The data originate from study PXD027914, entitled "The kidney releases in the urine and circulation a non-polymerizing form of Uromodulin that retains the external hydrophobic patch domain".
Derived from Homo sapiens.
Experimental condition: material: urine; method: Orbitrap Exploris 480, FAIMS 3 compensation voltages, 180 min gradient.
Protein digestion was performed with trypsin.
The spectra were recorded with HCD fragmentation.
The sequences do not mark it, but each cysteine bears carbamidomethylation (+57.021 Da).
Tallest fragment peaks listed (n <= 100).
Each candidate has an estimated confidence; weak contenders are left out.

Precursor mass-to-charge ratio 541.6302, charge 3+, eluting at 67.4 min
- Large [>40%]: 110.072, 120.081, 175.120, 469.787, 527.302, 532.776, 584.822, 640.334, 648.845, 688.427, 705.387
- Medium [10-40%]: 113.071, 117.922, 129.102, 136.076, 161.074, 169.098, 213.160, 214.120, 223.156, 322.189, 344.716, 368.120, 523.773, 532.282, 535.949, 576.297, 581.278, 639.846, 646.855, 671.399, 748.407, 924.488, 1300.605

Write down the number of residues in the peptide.
It has 14 residues.

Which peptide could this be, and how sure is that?
GGVIQDDHIPFLRR
Match probability: 99%
Also possible: none

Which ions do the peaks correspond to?
175.120 y1 | 688.427 y5 | 344.716 y5^2+ | 469.787 y7^2+ | 527.302 y8^2+ | 584.822 y9^2+ | 648.845 y10^2+ | 705.387 y11^2+ | 214.120 b3 | 671.399 y5-NH3 | 576.297 y9-NH3^2+ | 639.846 y10-H2O^2+ | 640.334 y10-NH3^2+ | 535.949 precursor-NH3^3+ | 213.160 int(VI) | 368.120 int(DDH) | 110.072 immonium H | 120.081 immonium F

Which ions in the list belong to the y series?
y1, y5, y7, y8, y9, y10 and y11.

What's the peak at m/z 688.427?
Assignment for m/z 688.427: y5, i.e. the last 5 residues (PFLRR), charge 1+.

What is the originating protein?
Glutaminyl-peptide cyclotransferase (QPCT, Q16769), residues 300 to 313.

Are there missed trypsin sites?
The sequence shows 1: after R13.